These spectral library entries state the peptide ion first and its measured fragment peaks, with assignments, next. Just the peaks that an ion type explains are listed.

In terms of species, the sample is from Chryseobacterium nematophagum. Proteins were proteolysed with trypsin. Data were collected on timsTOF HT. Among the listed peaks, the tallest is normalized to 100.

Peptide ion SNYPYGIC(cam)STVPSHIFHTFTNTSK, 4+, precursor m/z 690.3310
	318.1454: 9 = internal PYG
	322.1487: 4 = internal PSH
	365.1468: 7 = b3
	431.2242: 5 = y4-H2O
	582.3013: 4 = internal PSHIF
	655.3140: 7 = y17³⁺
	682.2855: 8 = b6
	697.3495: 9 = y6
	701.3508: 4 = y12-H2O²⁺
	778.3365: 5 = b7-NH3
	795.3685: 6 = b7
	798.4040: 7 = y7
	935.4672: 7 = y8
	973.9633: 6 = y17-NH3²⁺
	1082.5297: 11 = y9
	1332.6741: 10 = y11
	1498.7440: 14 = y13-H2O
	1516.7535: 100 = y13
	1615.8096: 15 = y14
	1716.8832: 8 = y15
	1785.8827: 4 = y16-H2O
	1803.8947: 21 = y16
	1945.9252: 7 = y17-H2O
	1963.9336: 33 = y17
	2077.0237: 11 = y18
	2134.0400: 24 = y19
	2297.0977: 13 = y20
	2377.1460: 6 = y21-NH3
	2394.1589: 87 = y21
	2557.2163: 17 = y22
Probability: 0.99

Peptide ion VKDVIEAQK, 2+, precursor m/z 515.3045
	258.1439: 2 = y2-NH3
	275.1747: 2 = y2
	329.1467: 2 = internal EAQ
	343.1960: 6 = b3
	346.2094: 5 = y3
	442.2748: 2 = b4
	456.2798: 2 = internal KDVI
	457.2543: 2 = y8-NH3²⁺
	458.2302: 2 = y4-NH3
	475.2494: 20 = y4
	588.3328: 18 = y5
	687.4042: 22 = y6
	784.4252: 2 = y7-H2O
	785.4019: 3 = y7-NH3
	802.4323: 100 = y7
	883.4954: 3 = b8
	930.5288: 35 = y8
	1029.5940: 17 = parent
Probability: 0.99